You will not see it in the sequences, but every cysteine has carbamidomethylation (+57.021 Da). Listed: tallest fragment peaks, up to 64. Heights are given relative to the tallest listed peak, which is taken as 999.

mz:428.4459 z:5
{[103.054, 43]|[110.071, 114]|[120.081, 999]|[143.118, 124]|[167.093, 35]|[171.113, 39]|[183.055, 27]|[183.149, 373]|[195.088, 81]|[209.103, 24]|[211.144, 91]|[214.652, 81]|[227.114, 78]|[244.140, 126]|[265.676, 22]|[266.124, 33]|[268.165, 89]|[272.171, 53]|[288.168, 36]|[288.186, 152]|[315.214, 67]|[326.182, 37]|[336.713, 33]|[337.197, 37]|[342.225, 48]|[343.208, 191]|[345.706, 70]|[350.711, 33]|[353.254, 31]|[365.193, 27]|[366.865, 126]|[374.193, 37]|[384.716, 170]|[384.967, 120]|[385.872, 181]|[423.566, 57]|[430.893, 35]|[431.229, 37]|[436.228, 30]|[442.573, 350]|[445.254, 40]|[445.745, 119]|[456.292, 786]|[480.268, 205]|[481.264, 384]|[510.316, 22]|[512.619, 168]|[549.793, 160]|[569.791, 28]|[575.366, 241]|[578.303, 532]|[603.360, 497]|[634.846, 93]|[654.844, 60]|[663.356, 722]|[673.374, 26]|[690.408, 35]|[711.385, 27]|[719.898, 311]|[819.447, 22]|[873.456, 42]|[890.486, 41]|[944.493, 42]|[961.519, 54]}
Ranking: {"SRVLFPLGLGHAAEYVRPR": "99%"}
Chemical formula: C98H156N30O24
Bond coverage: 14 of 18
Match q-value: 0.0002
Protein's organism: Homo sapiens
Neutral mass: 2137.193 Da
Order taken from the database: S1-R2, Y15-R17, P18-R19
Fragment assignments: immonium H (110.07), immonium F (120.08), internal LG-CO (143.12), internal GH-CO (167.09), internal LG (171.11), internal PL-CO (183.15), internal GH (195.09), internal HA (209.10), internal PL (211.14), b2-NH3 (227.11), b2 (244.14), internal GHA (266.12), internal PLG (268.17), y2 (272.17), a3 (315.21), b3-NH3 (326.18), b3 (343.21), y5(2+) (345.71), b6(2+) (350.71), internal GLGH (365.19), y9(3+) (366.87), y10(3+) (385.87), y11(3+) (423.57), y12(3+) (442.57), y7(2+) (445.75), b4 (456.29), y13(3+) (480.27), y8(2+) (481.26), y4-NH3 (510.32), y14(3+) (512.62), y9(2+) (549.79), y10-NH3(2+) (569.79), a5 (575.37), y10(2+) (578.30), b5 (603.36), y11(2+) (634.85), y12-NH3(2+) (654.84), y12(2+) (663.36), y5-NH3 (673.37), y5 (690.41), y13-NH3(2+) (711.39), y13(2+) (719.90), y6 (819.45), y7-NH3 (873.46), y7 (890.49), y8-NH3 (944.49), y8 (961.52)

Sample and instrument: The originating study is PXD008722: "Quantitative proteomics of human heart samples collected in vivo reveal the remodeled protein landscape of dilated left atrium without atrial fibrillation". Species sampled: Homo sapiens. Sample details: material: right atrium biopsy; clinical group: mitral valve regurgitation; fraction: 7. Enzyme: trypsin. The peptide ions were fragmented by HCD; the mass spectrometer was Q Exactive.